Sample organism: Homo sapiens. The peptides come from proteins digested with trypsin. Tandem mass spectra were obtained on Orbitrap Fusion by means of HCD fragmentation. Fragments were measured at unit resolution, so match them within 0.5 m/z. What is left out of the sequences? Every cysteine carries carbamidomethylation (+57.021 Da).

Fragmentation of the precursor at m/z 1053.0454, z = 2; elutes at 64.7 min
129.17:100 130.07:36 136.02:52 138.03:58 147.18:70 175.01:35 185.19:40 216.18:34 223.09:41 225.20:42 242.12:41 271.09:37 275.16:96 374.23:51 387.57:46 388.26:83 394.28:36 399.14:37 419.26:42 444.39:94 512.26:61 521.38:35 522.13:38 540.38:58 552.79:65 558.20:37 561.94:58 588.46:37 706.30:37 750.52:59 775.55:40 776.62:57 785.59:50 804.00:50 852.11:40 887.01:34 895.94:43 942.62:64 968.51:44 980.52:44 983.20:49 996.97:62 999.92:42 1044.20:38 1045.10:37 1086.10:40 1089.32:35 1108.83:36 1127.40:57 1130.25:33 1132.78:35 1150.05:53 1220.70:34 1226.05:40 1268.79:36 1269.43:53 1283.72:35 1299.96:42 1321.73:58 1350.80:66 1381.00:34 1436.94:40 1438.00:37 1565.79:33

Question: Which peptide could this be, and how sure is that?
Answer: ISDSHEDTGILDFSSLLKK, secure

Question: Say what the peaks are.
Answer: 129.17 [y1-H2O], 275.16 [y2], 388.26 [y3], 147.18 [y1], 1321.73 [y12], 540.38 [b5], 1436.94 [y13], 852.11 [y15++], 1044.20 [parent-H2O++], 1438.00 [y13 iso1], 588.46 [y5], 1283.72 [b12], 1220.70 [y11], 1565.79 [y14]

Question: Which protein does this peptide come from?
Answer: Myosin-binding protein C, cardiac-type (MYBPC3, Q14896), residues 283 to 301.

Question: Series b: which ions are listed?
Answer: b5 and b12.

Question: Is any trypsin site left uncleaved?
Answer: 1 found, after K18.